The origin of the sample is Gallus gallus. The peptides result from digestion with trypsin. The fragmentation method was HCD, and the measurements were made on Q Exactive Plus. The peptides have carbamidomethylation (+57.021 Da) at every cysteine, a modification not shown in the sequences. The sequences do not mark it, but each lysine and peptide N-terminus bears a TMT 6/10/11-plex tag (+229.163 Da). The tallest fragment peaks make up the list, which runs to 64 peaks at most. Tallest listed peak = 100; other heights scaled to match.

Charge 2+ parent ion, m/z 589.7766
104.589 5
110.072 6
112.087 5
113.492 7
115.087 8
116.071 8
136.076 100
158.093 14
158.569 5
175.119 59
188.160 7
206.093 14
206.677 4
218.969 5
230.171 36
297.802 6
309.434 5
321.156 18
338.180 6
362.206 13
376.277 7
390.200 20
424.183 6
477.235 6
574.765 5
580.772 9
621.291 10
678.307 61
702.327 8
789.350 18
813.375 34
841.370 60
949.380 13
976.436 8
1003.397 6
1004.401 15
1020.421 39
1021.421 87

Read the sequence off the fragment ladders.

Given a precursor m/z of 589.7766 and a charge of 2+, the neutral mass equals 1177.539 Da.

The y-ion series, read from the C-terminus, with a start of 19.018 (water plus a proton):
y1 175.119: +156.101 = R
y2 338.180: +163.061 = Y
y(n) 702.327: +364.147 = a gap of unknown composition
y(n) 789.350: +87.023 = S
From the end of the y ladder to the whole peptide (MH+): 389.20 = C(+57.02) with the terminal +229.16

The b series is read from the N-terminus and starts from a proton (1.007):
b1 390.200: +389.193 = C(+57.02) with the terminal +229.16
b2 477.235: +87.035 = S
b4 621.291: +144.056 = a gap that may be G + S (this step gives no order)
b5 678.307: +57.016 = G
b6 841.370: +163.063 = Y
From the last b ion to the whole peptide (MH+ - H2O): 319.17 = a gap that may be R + Y (this step gives no order)

Reading, N- to C-terminus: CS<gap 144.056>GYYR (unresolved stretches are given as masses).

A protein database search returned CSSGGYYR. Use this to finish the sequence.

144.056 = SG (calculated 144.053)
Calculated mass 1177.539 Da; observed 1177.539 Da.

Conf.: secure, 99%
Peak labels: 175.119 is y(1), 338.180 is y(2), 702.327 is y(6), 789.350 is y(7), 390.200 is b(1), 477.235 is b(2), 621.291 is b(4), 678.307 is b(5), 841.370 is b(6), 158.093 is y(1)-NH3, 321.156 is y(2)-NH3, 362.206 is a(1), 813.375 is a(6), 580.772 is precursor-H2O^2, 112.087 is imm R-NH3, 136.076 is imm Y, 230.171 is intact tag